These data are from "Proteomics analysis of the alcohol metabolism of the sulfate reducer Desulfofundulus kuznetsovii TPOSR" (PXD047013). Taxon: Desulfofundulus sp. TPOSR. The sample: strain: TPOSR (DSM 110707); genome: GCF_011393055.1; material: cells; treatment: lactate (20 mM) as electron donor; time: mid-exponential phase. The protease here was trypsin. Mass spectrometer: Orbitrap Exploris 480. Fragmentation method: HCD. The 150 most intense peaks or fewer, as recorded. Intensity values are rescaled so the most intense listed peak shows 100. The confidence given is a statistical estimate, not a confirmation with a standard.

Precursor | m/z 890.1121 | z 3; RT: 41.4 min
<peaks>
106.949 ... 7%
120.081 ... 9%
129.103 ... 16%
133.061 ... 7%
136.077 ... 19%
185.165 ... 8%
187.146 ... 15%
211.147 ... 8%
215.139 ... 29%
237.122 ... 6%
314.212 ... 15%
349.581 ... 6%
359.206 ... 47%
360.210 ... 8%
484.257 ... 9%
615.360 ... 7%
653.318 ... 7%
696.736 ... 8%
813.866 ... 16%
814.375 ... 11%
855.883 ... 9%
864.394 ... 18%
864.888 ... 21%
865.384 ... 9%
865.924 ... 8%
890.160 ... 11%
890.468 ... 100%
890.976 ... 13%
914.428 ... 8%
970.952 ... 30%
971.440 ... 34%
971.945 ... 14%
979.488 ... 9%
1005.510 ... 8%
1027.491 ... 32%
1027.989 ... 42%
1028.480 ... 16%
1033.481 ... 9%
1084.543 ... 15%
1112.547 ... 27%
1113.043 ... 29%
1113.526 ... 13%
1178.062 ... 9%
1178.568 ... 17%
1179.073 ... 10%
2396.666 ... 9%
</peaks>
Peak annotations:
359.206	y3 +PSR
813.866	y15(2+)
864.394	y16(2+) +T
970.952	y18(2+) +NV
1027.491	y19(2+) +L
1112.547	y21(2+) +GI
1178.062	y22(2+) +M
215.139	b2 +TL
314.212	b3 +V
615.360	b6 +MGI
855.883	y16-NH3(2+)
484.257	b5-H2O
187.146	a2
120.081	immonium F
360.210	y3+i
814.375	y15(2+)+i
864.888	y16(2+)+i
865.384	y16(2+)+2i
1027.989	y19(2+)+i
1113.043	y21(2+)+i
1178.568	y22(2+)+i
1179.073	y22(2+)+2i
Best candidate: TLVMGILNVTPDSFSDGGRFSDPSR, 0.90
PTMs: none
Elemental formula: C115H182N32O39S
Theoretical neutral mass: 2667.2963 Da
Explained intensity: 54%
Cleavages seen: 8 of 24
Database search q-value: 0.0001